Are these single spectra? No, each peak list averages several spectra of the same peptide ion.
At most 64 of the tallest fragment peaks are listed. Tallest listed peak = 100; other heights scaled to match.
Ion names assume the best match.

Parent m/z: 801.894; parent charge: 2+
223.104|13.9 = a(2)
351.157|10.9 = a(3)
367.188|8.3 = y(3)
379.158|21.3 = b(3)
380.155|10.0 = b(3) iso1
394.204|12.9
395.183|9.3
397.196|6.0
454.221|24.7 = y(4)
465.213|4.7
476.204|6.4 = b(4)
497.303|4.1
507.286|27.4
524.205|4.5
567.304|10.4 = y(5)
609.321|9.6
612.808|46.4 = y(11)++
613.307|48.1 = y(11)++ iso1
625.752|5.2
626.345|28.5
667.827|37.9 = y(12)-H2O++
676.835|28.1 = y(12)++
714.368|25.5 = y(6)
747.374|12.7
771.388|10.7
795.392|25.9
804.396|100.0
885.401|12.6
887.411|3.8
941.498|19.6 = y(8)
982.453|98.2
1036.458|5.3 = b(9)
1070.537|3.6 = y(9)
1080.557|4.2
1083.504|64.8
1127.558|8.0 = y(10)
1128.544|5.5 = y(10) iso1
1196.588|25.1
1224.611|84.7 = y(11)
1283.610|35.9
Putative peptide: SYQPGEQVFISYGK
Match confidence: 99%
Modified residues: none | Molecular formula: C74H107N17O23 | Matched intensity: 45% | Residues whose order the peaks leave open: S1-Y2, Q7-V8, Y12-K14

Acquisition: The material is from Zea mays. Tandem mass spectra were obtained by CID.